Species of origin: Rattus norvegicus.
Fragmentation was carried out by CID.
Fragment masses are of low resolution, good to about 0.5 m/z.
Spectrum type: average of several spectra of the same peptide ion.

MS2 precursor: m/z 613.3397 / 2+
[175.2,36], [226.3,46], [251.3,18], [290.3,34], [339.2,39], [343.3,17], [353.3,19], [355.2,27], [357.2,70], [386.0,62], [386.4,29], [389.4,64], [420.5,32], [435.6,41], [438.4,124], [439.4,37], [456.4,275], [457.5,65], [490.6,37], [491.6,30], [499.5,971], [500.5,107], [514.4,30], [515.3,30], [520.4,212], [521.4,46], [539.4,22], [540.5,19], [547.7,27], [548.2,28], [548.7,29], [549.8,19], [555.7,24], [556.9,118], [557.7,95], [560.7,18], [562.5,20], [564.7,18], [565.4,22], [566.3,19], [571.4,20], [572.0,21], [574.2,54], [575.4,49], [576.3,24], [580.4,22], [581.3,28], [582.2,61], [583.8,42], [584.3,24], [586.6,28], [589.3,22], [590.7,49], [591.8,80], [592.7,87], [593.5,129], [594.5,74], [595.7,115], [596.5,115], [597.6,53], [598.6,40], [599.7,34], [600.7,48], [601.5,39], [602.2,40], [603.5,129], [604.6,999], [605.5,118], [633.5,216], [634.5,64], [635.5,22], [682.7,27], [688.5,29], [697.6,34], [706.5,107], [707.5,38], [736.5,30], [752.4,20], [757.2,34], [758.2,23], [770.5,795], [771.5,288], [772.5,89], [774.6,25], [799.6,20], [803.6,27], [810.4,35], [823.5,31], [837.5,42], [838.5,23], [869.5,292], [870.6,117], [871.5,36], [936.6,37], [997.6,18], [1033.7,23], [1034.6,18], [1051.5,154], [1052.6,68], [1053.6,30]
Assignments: 175.2 is y1, 290.3 is y2, 389.4 is y3, 520.4 is y4, 633.5 is y5, 770.5 is y6, 869.5 is y7, 499.5 is y8^2, 556.9 is y9^2, 357.2 is b3, 456.4 is b4, 593.5 is b5, 706.5 is b6, 837.5 is b7, 936.6 is b8, 1051.5 is b9, 339.2 is b3-H2O, 438.4 is b4-H2O, 688.5 is b6-H2O, 1033.7 is b9-H2O, 604.6 is precursor-H2O^2, 457.5 is b4+i, 521.4 is y4+i, 634.5 is y5+i, 707.5 is b6+i, 771.5 is y6+i, 838.5 is b7+i, 870.6 is y7+i, 1052.6 is b9+i
Interpretation: IDKVHLMVDR (prob. 0.99)
Modifications: none | Formula: C53H92N16O15S | Calculated monoisotopic mass: 1224.6649 Da | Share of listed intensity explained: 66% | Bond coverage: 9 of 9 | From protein: Ectonucleotide pyrophosphatase/phosphodiesterase family member 3 (Enpp3, P97675) | Position in protein: 456-465 | Order not fixed by the main ion series: none